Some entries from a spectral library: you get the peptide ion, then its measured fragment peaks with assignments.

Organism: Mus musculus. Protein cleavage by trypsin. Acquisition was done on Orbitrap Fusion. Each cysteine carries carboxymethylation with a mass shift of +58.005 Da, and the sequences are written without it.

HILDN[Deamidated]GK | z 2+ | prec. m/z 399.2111
```text
1. 86.096 (0.300) [immonium L/I]
2. 101.060 (0.094)
3. 102.055 (0.080)
4. 110.064 (0.063)
5. 110.071 (0.926) [immonium H]
6. 111.044 (0.189)
7. 120.081 (0.097)
8. 127.997 (0.064)
9. 129.054 (0.224)
10. 129.102 (0.870) [y1-H2O]
11. 130.086 (0.217) [y1-NH3]
12. 136.075 (0.272)
13. 138.067 (0.070)
14. 146.944 (0.060)
15. 147.065 (0.102)
16. 147.113 (0.281) [y1]
17. 172.797 (0.060)
18. 173.430 (0.352)
19. 175.118 (0.215)
20. 178.134 (0.153)
21. 186.124 (0.129) [y2-H2O]
22. 204.134 (0.583) [y2]
23. 217.083 (0.066)
24. 223.155 (1.000) [a2]
25. 251.150 (0.595) [b2]
26. 264.968 (0.094)
27. 281.723 (0.084)
28. 301.153 (0.113)
29. 304.090 (0.090)
30. 312.174 (0.080)
31. 319.161 (0.335) [y3]
32. 322.976 (0.166)
33. 330.238 (0.075)
34. 346.225 (0.188) [b3-H2O]
35. 361.358 (0.082)
36. 364.233 (0.093) [b3]
37. 369.264 (0.144)
38. 380.979 (0.152)
39. 390.631 (0.177)
40. 417.256 (0.178)
41. 434.188 (0.160) [y4]
42. 434.260 (0.085)
43. 479.259 (0.132) [b4]
44. 481.501 (0.077)
45. 529.266 (0.083) [y5-H2O]
46. 547.273 (0.326) [y5]
47. 660.352 (0.104) [y6]
48. 774.423 (0.095)
```
ID confidence: high, 99%

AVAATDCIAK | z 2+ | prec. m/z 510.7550
```text
1. 115.087 (0.038)
2. 120.080 (0.032)
3. 129.102 (0.132) [y1-H2O]
4. 130.086 (0.041) [y1-NH3]
5. 136.075 (0.039)
6. 143.106 (0.065)
7. 143.118 (1.000) [a2]
8. 147.113 (0.045) [y1]
9. 149.086 (0.163)
10. 149.095 (0.149)
11. 149.125 (0.052)
12. 171.112 (0.470) [b2]
13. 173.458 (0.079)
14. 181.060 (0.055)
15. 187.144 (0.180)
16. 199.180 (0.143)
17. 217.082 (0.149) [int(TD)]
18. 218.148 (0.060) [y2]
19. 227.177 (0.050)
20. 242.149 (0.132) [b3]
21. 245.076 (0.154)
22. 416.698 (0.079) [y8-H2O++]
23. 427.978 (0.048)
24. 447.235 (0.323)
25. 492.250 (0.108) [y4]
26. 501.269 (0.180)
27. 520.175 (0.055)
28. 608.278 (0.052)
29. 648.334 (0.132)
30. 693.323 (0.127)
31. 694.336 (0.059)
32. 708.326 (0.283) [y6]
33. 719.364 (0.055)
34. 744.389 (0.076)
35. 777.386 (0.109)
36. 779.361 (0.350) [y7]
37. 792.389 (0.118)
38. 793.399 (0.126)
39. 832.380 (0.086) [y8-H2O]
40. 850.396 (0.778) [y8]
41. 852.421 (0.059)
42. 917.435 (0.061)
```
ID confidence: high, 99%

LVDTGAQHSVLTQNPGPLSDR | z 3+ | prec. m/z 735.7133
```text
1. 163.478 (0.042)
2. 170.580 (0.040)
3. 173.432 (0.651)
4. 173.522 (0.040)
5. 175.118 (0.135) [y1]
6. 185.165 (0.427) [a2]
7. 203.121 (0.104)
8. 213.159 (0.173) [b2]
9. 231.115 (0.083)
10. 294.160 (0.137) [y5++]
11. 328.187 (0.063) [b3]
12. 346.145 (0.051)
13. 360.601 (0.054)
14. 371.199 (0.259) [y7++]
15. 387.156 (0.066)
16. 482.450 (0.070)
17. 482.533 (0.067)
18. 587.316 (0.203) [y5]
19. 590.256 (0.100)
20. 610.274 (0.072)
21. 627.187 (0.058)
22. 644.337 (0.159) [y6]
23. 683.327 (0.071)
24. 726.804 (0.087)
25. 730.706 (0.057)
26. 741.389 (1.000) [y7]
27. 796.358 (0.083)
28. 855.259 (0.058)
29. 855.430 (0.290) [y8]
30. 909.451 (0.148) [b9]
31. 927.496 (0.070)
32. 965.392 (0.068)
33. 967.457 (0.055)
34. 983.492 (0.144) [y9]
35. 988.483 (0.196) [y19-NH3++]
36. 996.988 (0.260) [y19++]
37. 1008.514 (0.102) [b10]
38. 1047.027 (0.072)
39. 1084.544 (0.104) [y10]
40. 1085.543 (0.107) [y10 isotope]
41. 1121.587 (0.225) [b11]
42. 1122.564 (0.145)
43. 1185.589 (0.057)
44. 1197.623 (0.098) [y11]
45. 1204.630 (0.081) [b12-H2O]
46. 1241.442 (0.204)
47. 1383.704 (0.071) [y13]
48. 1464.725 (0.086) [b14]
```
ID confidence: high, 99%